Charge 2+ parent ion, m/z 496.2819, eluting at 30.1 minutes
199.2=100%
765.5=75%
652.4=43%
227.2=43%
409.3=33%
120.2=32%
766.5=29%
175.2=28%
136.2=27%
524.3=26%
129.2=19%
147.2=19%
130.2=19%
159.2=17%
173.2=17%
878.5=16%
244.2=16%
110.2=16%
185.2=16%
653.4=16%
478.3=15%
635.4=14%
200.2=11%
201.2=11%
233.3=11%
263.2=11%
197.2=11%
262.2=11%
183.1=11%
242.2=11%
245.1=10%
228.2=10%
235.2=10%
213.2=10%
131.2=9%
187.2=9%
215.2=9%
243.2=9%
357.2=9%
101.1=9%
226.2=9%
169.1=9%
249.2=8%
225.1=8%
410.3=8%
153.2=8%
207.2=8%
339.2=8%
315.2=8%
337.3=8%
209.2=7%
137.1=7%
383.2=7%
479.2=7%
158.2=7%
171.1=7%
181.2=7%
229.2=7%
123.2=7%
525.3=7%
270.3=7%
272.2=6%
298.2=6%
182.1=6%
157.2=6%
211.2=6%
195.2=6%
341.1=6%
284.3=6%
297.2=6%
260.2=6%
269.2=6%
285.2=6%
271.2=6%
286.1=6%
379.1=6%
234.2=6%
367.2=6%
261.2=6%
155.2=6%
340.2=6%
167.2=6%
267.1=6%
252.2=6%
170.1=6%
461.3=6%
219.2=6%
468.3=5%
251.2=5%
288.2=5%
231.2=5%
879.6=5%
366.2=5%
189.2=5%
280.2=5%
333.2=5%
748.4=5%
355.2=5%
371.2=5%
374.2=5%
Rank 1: LLLQDFSR (99%)
Error: -0.6 ppm; Bond coverage: 7 of 7; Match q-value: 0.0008; Termini: one end was not made by the enzyme; Order taken from the database: none
Fragment assignments:
120.2: imm F
157.2: y1-H2O
158.2: y1-NH3
175.2: y1
199.2: a2
209.2: b2-H2O
227.2: b2
244.2: y2-H2O
262.2: y2
409.3: y3
410.3: y3 iso1
524.3: y4
525.3: y4 iso1
635.4: y5-NH3
652.4: y5
653.4: y5 iso1
748.4: y6-NH3
765.5: y6
766.5: y6 iso1
878.5: y7
879.6: y7 iso1

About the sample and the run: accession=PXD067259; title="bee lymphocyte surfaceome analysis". organism=Apis mellifera. Sample conditions: material: hemocytes; extract: cell-surface tryptic shaving peptides. Protein cleavage by trypsin. MS instrument: Orbitrap Exploris 240 | fragmentation: HCD. Fragment masses are of low resolution, good to about 0.5 m/z.